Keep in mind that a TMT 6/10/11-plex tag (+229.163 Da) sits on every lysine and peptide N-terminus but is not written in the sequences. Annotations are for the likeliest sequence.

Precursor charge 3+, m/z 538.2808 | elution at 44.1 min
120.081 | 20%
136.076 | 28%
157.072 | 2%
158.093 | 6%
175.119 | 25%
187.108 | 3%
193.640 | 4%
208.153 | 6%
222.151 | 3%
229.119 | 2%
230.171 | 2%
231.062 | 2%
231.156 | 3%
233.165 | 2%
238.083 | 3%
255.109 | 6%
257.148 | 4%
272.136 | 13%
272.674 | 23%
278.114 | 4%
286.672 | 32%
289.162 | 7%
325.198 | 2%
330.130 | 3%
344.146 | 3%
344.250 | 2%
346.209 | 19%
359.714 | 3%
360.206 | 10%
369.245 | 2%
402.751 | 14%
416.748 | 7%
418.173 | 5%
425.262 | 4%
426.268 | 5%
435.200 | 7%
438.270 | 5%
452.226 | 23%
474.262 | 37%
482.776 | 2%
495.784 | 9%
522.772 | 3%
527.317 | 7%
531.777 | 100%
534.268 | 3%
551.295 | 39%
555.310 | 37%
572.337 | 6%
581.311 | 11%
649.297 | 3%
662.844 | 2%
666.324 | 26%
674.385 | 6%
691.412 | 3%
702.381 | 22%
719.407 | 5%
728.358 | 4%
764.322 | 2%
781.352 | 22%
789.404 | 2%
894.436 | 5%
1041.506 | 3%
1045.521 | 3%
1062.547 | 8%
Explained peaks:
175.12,y1 +R
289.16,y2 +N
452.23,y3 +Y
551.30,y4 +V
666.32,y5 +D
781.35,y6 +D
894.44,y7 +L
1041.51,y8 +F
193.64,b1++ +R
222.15,b2++ +G
572.34,b3 +E
286.67,b3++
719.41,b4 +F
360.21,b4++
416.75,b5++ +L
474.26,b6++ +D
1062.55,b7 +D
531.78,b7++
581.31,b8++ +V
662.84,b9++ +Y
158.09,y1-NH3
272.14,y2-NH3
435.20,y3-NH3
534.27,y4-NH3
649.30,y5-NH3
764.32,y6-NH3
426.27,b2-NH3
555.31,b3-NH3
702.38,b4-NH3
1045.52,b7-NH3
522.77,b7-H2O++
691.41,a4
229.12,internal LD
231.06,internal DD
278.11,internal YN
330.13,internal DDV
344.15,internal LDD
120.08,imm(F)
136.08,imm(Y)
230.17,cleaved tag
Putative peptide: RGEFLDDVYNR, high, 99%
Molecular formula: C68[13C]4H110N19[15N]O22; Monoisotopic mass: 1611.8208 Da; Bond coverage: 10 of 10; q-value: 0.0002; From protein: Short stop, isoform H (shot, A1Z9J3); Location: 5405-5415; Taxon: Drosophila melanogaster; Observed mass: 1611.821 Da

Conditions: The analysed material came from Drosophila melanogaster. The study asks how the skeletal muscle proteome of Drosophila changes with age, as part of work on the ubiquitin-conjugating enzyme UBE2D/eff in proteostasis. Thoraces from young (1-week) and old (8-week) male w1118 flies (5 biological replicates each) were TMT-labelled, pooled and fractionated, so every run holds all samples. Experimental condition: run type: fraction series; strain: w1118; material: thorax (skeletal muscle), male; mixed conditions: age 1 week and 8 weeks; fraction: 10. The protease here was trypsin. MS2 spectra: HCD, acquired on Orbitrap Fusion.